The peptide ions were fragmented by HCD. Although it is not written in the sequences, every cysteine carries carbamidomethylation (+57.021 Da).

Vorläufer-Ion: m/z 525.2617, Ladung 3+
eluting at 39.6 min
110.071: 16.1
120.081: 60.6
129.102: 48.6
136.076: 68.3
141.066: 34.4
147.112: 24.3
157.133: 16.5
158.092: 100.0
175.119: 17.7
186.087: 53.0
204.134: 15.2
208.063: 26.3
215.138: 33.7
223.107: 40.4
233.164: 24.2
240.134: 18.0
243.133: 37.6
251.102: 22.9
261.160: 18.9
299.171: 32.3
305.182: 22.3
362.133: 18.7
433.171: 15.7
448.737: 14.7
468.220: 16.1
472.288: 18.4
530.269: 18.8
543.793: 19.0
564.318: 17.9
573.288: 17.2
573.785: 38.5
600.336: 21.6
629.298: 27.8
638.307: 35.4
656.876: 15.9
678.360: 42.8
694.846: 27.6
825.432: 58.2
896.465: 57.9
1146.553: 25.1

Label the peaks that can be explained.
120.081 immonium F
136.076 immonium Y
158.092 a(2)
186.087 b(2)
299.171 b(3)
448.737 y(8)²⁺
530.269 y(9)²⁺
573.785 y(10)²⁺
629.298 y(11)-H2O²⁺
638.307 y(11)²⁺
678.360 y(6)
694.846 y(12)²⁺
825.432 y(7)
896.465 y(8)
1146.553 y(10)

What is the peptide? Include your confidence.
NALESYAFN(deam)MKSVV (good, 90%)

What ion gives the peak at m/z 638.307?
m/z 638.307 is labelled y(11)²⁺, which refers to the last 11 residues (ESYAFNMKSVV), charge 2+.